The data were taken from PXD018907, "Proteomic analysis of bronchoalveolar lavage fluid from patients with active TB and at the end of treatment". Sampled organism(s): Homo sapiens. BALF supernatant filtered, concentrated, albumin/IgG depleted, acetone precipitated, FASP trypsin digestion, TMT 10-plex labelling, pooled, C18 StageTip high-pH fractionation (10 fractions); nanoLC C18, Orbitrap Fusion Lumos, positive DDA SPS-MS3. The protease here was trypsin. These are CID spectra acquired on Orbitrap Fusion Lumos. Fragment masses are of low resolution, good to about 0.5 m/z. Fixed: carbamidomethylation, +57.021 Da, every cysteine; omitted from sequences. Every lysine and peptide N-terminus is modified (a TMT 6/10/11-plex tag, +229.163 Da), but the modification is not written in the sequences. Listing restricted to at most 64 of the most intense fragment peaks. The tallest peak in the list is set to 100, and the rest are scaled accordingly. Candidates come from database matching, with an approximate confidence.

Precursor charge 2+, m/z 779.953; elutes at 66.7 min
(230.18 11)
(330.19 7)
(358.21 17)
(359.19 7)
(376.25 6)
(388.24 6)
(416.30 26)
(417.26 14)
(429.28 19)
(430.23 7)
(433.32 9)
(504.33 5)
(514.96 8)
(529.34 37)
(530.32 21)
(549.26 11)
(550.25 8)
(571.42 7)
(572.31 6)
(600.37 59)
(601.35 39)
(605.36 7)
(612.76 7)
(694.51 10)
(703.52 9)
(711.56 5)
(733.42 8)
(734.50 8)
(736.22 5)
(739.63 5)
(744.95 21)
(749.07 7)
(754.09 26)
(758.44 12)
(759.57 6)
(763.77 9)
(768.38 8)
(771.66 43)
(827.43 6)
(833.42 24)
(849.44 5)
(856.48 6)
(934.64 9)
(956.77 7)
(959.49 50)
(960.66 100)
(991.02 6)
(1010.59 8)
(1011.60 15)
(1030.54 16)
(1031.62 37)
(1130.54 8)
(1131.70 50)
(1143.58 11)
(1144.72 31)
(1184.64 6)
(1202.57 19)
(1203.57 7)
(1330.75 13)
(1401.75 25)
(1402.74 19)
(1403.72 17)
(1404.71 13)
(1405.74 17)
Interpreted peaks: y1 (376.25), y2 (433.32), y3 (504.33), y4 (605.36), y5 (733.42), y7 (959.49), y8 (1030.54), y9 (1143.58), b2 (529.34), b3 (600.37), a1 (388.24), y1-H2O or y5-H2O++ (358.21), b1 or y2-NH3 (416.30)
Peptide: WLAPEQTAGK (prob. 0.99)
Modified residues: only the fixed ones; Bonds covered: 8 of 9; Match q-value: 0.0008; Protein match: Aminopeptidase B (RNPEP, Q9H4A4); Location: 152-161; Organism: Homo sapiens; Specificity: one end was not made by the enzyme; Order taken from the database: P4-E5